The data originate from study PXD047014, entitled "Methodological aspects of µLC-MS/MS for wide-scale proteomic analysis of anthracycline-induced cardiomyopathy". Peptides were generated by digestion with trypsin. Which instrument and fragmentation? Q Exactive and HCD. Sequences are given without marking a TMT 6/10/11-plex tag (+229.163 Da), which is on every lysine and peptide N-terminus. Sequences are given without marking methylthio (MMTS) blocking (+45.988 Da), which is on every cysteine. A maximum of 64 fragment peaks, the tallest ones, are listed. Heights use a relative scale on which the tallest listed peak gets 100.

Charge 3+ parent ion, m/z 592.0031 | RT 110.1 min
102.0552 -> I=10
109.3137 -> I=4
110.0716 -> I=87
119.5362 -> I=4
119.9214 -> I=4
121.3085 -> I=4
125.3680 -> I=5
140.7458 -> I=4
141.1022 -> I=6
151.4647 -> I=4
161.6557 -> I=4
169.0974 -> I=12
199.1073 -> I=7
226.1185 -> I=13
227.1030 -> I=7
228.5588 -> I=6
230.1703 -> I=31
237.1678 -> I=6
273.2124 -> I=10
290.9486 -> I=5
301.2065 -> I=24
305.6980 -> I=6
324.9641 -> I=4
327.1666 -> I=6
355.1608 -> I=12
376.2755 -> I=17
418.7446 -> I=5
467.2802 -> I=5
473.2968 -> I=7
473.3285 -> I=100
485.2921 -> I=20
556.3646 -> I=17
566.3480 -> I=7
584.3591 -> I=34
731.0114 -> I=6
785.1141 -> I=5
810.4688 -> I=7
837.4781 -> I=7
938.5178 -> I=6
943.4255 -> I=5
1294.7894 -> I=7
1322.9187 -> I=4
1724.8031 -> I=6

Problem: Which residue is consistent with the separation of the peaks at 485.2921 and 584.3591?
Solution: Peak-to-peak difference 99.0670; matches valine (V), residue mass 99.0684.

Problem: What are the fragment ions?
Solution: 376.2755: y1 | 473.3285: y2 | 237.1678: y2²⁺ | 305.6980: y3²⁺ | 418.7446: y5²⁺ | 301.2065: b1 | 485.2921: b3 | 584.3591: b4 | 938.5178: b8 | 467.2802: b3-H2O | 566.3480: b4-H2O | 273.2124: a1 | 556.3646: a4 | 141.1022: int PA-CO | 169.0974: int PA | 199.1073: int EP-CO | 226.1185: int PAG | 227.1030: int EP | 355.1608: int PAGE | 102.0552: imm. E | 110.0716: imm. H | 230.1703: intact tag

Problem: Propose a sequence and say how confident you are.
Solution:
1) APSVPAGEPEHPK: almost certain, 99%